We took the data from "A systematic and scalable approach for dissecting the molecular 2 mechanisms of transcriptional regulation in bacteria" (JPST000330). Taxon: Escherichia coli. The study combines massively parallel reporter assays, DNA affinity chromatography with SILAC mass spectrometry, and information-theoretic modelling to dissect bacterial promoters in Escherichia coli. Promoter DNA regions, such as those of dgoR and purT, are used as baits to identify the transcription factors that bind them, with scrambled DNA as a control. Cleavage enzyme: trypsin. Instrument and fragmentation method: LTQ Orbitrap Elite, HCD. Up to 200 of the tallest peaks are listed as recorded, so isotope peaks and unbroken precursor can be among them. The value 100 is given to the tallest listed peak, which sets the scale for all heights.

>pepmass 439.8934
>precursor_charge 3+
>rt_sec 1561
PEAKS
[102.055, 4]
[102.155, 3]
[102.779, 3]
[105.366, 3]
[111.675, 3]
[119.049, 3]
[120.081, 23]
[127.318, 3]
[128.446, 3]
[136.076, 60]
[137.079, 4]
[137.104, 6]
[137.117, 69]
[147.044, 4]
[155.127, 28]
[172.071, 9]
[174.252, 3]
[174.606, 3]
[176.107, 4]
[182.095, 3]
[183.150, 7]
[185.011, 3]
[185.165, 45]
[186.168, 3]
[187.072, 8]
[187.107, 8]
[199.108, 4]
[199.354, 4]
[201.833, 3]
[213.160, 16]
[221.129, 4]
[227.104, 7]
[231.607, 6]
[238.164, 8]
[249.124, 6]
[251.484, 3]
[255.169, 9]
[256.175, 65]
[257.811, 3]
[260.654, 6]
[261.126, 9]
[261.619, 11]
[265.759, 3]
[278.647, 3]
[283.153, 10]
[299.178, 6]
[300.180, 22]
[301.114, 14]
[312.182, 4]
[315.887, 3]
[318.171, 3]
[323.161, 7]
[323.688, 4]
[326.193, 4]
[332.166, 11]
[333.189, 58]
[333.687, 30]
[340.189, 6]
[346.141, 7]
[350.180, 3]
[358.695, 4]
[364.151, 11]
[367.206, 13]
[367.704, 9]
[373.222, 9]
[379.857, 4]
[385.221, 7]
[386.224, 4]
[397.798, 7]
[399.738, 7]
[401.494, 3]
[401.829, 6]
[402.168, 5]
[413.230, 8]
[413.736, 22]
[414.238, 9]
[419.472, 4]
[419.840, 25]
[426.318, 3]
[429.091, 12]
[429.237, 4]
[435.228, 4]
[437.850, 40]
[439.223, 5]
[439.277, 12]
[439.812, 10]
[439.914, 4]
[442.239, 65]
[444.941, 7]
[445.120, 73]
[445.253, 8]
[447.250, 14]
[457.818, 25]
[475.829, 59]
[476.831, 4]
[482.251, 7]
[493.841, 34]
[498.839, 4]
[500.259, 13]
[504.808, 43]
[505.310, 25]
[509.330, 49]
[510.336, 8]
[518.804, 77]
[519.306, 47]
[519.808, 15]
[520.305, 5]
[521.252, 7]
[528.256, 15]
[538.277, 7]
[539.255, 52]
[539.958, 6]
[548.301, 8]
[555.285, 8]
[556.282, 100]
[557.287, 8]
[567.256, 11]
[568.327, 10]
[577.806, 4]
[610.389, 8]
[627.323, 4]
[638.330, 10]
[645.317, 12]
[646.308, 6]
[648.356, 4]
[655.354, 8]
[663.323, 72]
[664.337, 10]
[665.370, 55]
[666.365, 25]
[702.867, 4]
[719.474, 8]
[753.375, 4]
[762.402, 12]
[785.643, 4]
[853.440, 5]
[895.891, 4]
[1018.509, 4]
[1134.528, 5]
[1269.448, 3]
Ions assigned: y1 +K[+8.0142] 155.127, y2 +T 256.175, y3 +E 385.221, y4 +G 442.239, y5 +N 556.282, y5²⁺ 278.647, y6 +V 655.354, y9 +FTD 1018.509, y10²⁺ +K[+8.0142] 577.806, b2 +YK[+8.0142] 300.180, b3 +F 447.250, b4 +T 548.301, b5 +D 663.323, b5²⁺ 332.166, b6 +V 762.402, y1-H2O 137.117, y2-H2O 238.164, y3-H2O 367.206, y5-H2O 538.277, y5-NH3 539.255, y6-NH3 638.330, b2-NH3 283.153, b3-H2O 429.237, b5-H2O 645.317, b5-H2O²⁺ 323.161, a4 520.305, NGE internal 301.114, FTD-H2O internal 346.141, FTD internal 364.151, K[+8.0142]FTD internal 500.259, imm(E) 102.055, imm(F) 120.081, imm(Y) 136.076, imm(Y)+i 137.079, y5+i 557.287
Candidates, best first: {"YK[+8.0142]FTDVNGETK[+8.0142]": "very strong"}
Molecular formula: C46[13C]12H88N10[15N]4O20
Calculated monoisotopic mass: 1316.6583 Da
Error: +0.0 ppm
Explained intensity: 38%
Bond coverage: 10 of 10
Protein match: DNA-binding protein StpA (stpA, P0ACG2)
Location: 97-107
Organism: Escherichia coli
Measured neutral mass: 1316.658 Da
Residues whose order the peaks leave open: none